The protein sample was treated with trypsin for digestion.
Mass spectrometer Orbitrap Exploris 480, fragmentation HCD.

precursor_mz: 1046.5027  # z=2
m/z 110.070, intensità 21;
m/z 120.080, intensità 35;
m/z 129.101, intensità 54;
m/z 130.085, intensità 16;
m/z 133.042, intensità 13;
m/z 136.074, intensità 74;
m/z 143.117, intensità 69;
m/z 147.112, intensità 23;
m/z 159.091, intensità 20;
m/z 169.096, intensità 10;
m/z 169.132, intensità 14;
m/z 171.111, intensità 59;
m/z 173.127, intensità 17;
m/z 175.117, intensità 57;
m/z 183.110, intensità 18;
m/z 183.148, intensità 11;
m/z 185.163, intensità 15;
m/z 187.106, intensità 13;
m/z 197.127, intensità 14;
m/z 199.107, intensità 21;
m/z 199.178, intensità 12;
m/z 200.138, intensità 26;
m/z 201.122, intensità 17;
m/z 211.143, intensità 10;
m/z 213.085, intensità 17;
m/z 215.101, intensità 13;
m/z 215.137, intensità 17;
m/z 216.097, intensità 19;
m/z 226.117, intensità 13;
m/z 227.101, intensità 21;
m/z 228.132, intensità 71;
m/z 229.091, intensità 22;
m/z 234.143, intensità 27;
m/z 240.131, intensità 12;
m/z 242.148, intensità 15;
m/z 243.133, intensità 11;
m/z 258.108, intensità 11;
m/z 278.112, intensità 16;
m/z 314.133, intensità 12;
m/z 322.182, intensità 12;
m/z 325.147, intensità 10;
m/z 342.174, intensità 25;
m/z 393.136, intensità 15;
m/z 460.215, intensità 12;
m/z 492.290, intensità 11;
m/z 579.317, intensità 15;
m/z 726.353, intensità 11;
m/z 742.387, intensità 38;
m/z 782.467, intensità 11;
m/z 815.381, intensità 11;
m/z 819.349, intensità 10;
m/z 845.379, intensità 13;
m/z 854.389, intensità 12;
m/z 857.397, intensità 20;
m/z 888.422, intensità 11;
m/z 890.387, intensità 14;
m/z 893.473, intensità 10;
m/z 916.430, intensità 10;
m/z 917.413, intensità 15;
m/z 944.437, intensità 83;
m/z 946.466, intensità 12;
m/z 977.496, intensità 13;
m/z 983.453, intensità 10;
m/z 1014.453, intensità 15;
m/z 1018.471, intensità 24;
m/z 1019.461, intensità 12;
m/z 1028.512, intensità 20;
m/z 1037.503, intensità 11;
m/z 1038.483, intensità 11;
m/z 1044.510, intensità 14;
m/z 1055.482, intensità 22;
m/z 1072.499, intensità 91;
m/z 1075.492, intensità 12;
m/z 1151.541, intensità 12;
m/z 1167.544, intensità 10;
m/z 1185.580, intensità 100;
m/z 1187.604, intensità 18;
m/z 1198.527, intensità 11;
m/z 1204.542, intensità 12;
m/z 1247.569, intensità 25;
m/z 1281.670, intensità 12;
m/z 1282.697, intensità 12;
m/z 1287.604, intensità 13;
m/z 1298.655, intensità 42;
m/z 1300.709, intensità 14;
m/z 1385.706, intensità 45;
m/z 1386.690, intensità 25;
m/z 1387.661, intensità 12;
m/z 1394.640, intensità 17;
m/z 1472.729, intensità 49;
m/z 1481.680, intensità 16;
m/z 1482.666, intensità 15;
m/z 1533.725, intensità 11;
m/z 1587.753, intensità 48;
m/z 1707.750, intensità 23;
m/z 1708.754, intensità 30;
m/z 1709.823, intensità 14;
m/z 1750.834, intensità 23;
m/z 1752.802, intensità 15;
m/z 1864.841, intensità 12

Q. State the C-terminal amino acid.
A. That is lysine (K).

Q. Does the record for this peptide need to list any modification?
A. No, nothing to report.

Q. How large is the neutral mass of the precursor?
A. 2090.991 Da, which is the difference m/z − 1.00728 multiplied by 2.

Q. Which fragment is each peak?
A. y_1 +K (147.112), y_2 +S (234.143), y_7 (917.413), y_8 +T (1018.471), y_10 +TQ (1247.569), y_11 +F (1394.640), y_12 +S (1481.680), y_14 +PE (1707.750), y_14^2+ (854.389), b_2 +GI (171.111), b_9 (946.466), y_1-H2O (129.101), y_1-NH3 (130.085), y_4-H2O (492.290), y_14-H2O^2+ (845.379), a_2 (143.117), precursor-H2O^2+ (1037.503), int(PES) (314.133), imm. F (120.080), imm. Y (136.074), y_14 isotope (1708.754)

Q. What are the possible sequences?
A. GIVDPESFTQTYDEYISK
Conf.: probable

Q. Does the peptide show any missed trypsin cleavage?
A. Missed cleavages: none.